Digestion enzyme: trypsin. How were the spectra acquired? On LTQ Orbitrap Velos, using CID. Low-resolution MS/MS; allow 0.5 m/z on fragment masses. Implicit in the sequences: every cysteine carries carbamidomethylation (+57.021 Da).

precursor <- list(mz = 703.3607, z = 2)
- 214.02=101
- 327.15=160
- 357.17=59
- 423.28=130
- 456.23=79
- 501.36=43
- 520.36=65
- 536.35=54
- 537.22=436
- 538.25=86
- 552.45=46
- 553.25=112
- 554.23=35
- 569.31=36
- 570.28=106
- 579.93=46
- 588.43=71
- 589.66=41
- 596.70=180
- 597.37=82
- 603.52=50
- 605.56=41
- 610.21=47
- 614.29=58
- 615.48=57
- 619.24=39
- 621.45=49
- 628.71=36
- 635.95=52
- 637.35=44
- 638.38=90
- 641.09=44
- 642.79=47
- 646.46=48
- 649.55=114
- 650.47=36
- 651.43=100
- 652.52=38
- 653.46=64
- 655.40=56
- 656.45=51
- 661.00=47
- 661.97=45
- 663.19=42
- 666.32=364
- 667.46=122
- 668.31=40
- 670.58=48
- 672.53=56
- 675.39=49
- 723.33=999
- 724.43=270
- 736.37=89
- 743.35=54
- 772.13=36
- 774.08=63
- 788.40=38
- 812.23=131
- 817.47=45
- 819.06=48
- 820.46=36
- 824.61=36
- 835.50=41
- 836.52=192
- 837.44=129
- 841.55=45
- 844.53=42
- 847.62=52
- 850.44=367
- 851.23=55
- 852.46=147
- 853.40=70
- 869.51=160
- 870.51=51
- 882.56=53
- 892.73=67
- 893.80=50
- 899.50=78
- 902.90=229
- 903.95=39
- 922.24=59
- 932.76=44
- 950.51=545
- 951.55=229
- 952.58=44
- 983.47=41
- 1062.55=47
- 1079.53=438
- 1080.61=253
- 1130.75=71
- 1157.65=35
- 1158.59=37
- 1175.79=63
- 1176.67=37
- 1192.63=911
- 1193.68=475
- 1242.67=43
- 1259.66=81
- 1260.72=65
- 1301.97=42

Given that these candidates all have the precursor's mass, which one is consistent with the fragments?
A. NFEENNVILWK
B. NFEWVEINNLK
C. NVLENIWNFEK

Final answer: C, NVLENIWNFEK.

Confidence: 99%
Peaks accounted for: 214.02 is b2 | 327.15 is b3 | 423.28 is y3 | 456.23 is b4 | 537.22 is y4 | 538.25 is y4 13C | 553.25 is b5-NH3 | 554.23 is b5-NH3 13C | 570.28 is b5 | 596.70 is y9++ | 655.40 is a6 | 666.32 is b6-NH3 | 667.46 is b6-NH3 13C | 723.33 is y5 | 724.43 is y5 13C | 836.52 is y6 | 837.44 is y6 13C | 852.46 is b7-NH3 | 853.40 is b7-NH3 13C | 869.51 is b7 | 870.51 is b7 13C | 950.51 is y7 | 951.55 is y7 13C | 983.47 is b8 | 1062.55 is y8-NH3 | 1079.53 is y8 | 1080.61 is y8 13C | 1192.63 is y9 | 1193.68 is y9 13C | 1242.67 is b10-NH3 | 1259.66 is b10 | 1260.72 is b10 13C